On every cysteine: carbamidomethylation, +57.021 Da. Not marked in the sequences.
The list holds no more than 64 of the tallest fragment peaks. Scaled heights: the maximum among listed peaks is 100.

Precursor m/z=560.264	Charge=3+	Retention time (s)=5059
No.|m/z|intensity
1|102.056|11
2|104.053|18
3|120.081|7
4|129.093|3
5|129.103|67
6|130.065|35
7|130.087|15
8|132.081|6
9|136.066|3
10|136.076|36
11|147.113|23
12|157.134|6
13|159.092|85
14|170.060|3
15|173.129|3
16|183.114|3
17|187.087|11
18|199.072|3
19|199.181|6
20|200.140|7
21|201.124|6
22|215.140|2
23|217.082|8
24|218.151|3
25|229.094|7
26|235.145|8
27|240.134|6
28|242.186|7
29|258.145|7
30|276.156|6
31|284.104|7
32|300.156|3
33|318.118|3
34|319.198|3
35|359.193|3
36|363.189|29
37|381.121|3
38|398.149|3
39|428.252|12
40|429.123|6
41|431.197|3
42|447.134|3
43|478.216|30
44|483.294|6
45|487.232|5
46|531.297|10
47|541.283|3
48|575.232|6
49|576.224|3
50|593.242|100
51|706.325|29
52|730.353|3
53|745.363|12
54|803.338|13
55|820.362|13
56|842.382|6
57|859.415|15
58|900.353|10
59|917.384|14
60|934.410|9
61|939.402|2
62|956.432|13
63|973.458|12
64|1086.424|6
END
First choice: KLGEMWNNLN[Deamidated]DSEK
Confidence in the match: confident, 99%
Molecular formula: C71H111N19O26S; Monoisotopic mass: 1677.7668 Da; Taxon: Homo sapiens; Residues the ladder does not order: K1-L2, G3-E4, M5-W6
Marked peaks:
102.06: imm E
104.05: imm M
129.10: y1-H2O+
130.09: y1-NH3+
147.11: y1+
159.09: imm W
199.07: int SE-H2O
217.08: int SE
229.09: int NN
242.19: b2+
258.15: y2-H2O+
276.16: y2+
300.16: int LGE
363.19: y3+
428.25: b4+
431.20: int LGEM
447.13: int N[Deamidated]DSE
478.22: y4+
487.23: b8++
541.28: b5-H2O+
575.23: y5-H2O+
593.24: y5+
706.33: y6+
803.34: y7-NH3+
820.36: y7+
842.38: b7-NH3+
859.42: b7+
917.38: y8-NH3+
934.41: y8+
956.43: b8-NH3+
973.46: b8+

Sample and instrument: Organism(s): Homo sapiens. Sample conditions: material: cell line. Protease: trypsin. The fragmentation method was HCD.